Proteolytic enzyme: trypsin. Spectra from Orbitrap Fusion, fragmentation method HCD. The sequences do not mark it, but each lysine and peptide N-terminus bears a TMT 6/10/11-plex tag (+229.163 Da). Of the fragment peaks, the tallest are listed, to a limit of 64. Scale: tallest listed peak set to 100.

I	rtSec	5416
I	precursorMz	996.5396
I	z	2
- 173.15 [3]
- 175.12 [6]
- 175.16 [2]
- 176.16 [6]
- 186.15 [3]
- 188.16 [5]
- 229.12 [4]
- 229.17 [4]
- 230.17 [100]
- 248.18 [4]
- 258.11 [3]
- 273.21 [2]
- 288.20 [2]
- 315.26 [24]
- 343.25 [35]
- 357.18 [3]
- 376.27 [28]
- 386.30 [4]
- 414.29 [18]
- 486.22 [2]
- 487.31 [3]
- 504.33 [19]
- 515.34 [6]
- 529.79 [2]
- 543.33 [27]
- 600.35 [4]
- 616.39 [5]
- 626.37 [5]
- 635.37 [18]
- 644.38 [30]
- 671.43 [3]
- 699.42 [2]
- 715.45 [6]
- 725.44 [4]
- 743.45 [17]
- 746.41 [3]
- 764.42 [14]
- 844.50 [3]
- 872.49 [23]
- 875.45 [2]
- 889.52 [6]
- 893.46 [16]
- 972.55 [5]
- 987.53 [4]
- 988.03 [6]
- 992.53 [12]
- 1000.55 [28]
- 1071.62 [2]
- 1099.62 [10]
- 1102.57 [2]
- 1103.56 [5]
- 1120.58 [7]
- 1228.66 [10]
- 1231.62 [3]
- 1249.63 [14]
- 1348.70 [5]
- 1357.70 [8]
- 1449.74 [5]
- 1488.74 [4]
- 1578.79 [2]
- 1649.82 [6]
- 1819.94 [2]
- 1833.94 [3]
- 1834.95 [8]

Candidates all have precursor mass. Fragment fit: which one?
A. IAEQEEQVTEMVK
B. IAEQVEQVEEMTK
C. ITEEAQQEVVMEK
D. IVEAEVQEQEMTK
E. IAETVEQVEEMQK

Answer E: IAETVEQVEEMQK.

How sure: 99%
Annotated peaks: internal VE at 229.12, cleaved tag at 230.17, internal EQ at 258.11, a1 at 315.26, b1 at 343.25, internal VEQ at 357.18, y1 at 376.27, a2 at 386.30, b2 at 414.29, internal EQVE at 486.22, y2-NH3 at 487.31, y2 at 504.33, a3 at 515.34, b3 at 543.33, a4 at 616.39, b4-H2O at 626.37, y3 at 635.37, b4 at 644.38, a5 at 715.45, b5-H2O at 725.44, b5 at 743.45, y4-H2O at 746.41, y4 at 764.42, a6 at 844.50, b6 at 872.49, y5-H2O at 875.45, y5 at 893.46, a7 at 972.55, prec-H2O^2+ at 987.53, prec-NH3^2+ at 988.03, y6 at 992.53, b7 at 1000.55, a8 at 1071.62, b8 at 1099.62, y7-H2O at 1102.57, y7-NH3 at 1103.56, y7 at 1120.58, b9 at 1228.66, y8-H2O at 1231.62, y8 at 1249.63, y9 at 1348.70, b10 at 1357.70, y10 at 1449.74, b11 at 1488.74, y11 at 1578.79, y12 at 1649.82